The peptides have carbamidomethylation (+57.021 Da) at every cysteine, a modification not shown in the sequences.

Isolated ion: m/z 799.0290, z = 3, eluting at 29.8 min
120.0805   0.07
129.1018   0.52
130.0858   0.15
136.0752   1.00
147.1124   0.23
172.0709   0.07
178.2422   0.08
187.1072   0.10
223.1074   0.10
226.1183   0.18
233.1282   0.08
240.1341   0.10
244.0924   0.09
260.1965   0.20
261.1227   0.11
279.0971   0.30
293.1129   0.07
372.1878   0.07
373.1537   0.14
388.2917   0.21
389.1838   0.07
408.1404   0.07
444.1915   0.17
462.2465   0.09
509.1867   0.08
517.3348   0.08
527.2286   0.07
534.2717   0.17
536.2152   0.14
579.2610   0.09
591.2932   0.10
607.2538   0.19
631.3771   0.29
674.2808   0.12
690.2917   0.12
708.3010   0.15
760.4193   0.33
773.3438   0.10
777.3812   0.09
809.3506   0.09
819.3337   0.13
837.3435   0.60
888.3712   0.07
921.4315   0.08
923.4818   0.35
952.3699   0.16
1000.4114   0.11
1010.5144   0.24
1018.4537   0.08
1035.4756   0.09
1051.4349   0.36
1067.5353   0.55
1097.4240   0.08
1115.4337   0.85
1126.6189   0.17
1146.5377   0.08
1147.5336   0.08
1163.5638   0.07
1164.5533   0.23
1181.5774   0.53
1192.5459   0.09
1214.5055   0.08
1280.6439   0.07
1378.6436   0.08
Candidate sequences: {"YPQM[Oxidation]ATEYDVNGSYENEKIK": 0.60, "PYQM[Oxidation]ATEYDVNGSYENEKIK": 0.40}
Fragment matches, taking the likeliest candidate: 136.08 -> immonium Y | 1115.43 -> b9 | 837.34 -> b7 | 1067.54 -> y9 | 1181.58 -> y10 | 129.10 -> y1-H2O | 1051.43 -> b9-CH4SO | 923.48 -> y7 | 760.42 -> y6 | 279.10 -> internal YD | 631.38 -> y5 | 1010.51 -> y8 | 147.11 -> y1 | 1164.55 -> y10-NH3 | 388.29 -> y3 | 260.20 -> y2 | 607.25 -> b5 | 226.12 -> internal PQ | 444.19 -> internal PQM[Oxidation]A | 534.27 -> y9^2 | 130.09 -> y1-NH3 | 708.30 -> b6 | 536.22 -> b4 | 373.15 -> internal PQM[Oxidation] | 819.33 -> b7-H2O | 674.28 -> internal PQM[Oxidation]ATE | 690.29 -> b6-H2O | 1000.41 -> b8 | 261.12 -> b2 | 773.34 -> b7-CH4SO | 591.29 -> y10^2 | 244.09 -> internal EN | 809.35 -> a7 | 579.26 -> a5 | 462.25 -> y7^2 | 509.19 -> internal TEYD | 1214.51 -> b10 | 1097.42 -> b9-H2O | 921.43 -> y16-H2O^2 | 517.33 -> y4 | 1378.64 -> y12-NH3 | 233.13 -> a2 | 372.19 -> internal NEK | 172.07 -> internal NG | 408.14 -> internal EYD | 1163.56 -> y10-H2O | 1280.64 -> y11 | 389.18 -> b3 | 293.11 -> internal EY

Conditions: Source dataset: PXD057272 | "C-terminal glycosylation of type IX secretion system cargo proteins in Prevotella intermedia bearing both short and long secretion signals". The origin of the sample is Prevotella intermedia ATCC 25611 = DSM 20706. Conditions of this sample: strain: ATCC 25611; medium: brain-heart infusion and tryptic soy broth with hemin, vitamin K and cysteine; time: 24 h growth. Enzymatic digestion was performed using trypsin. Analysis was carried out on Orbitrap Fusion Lumos.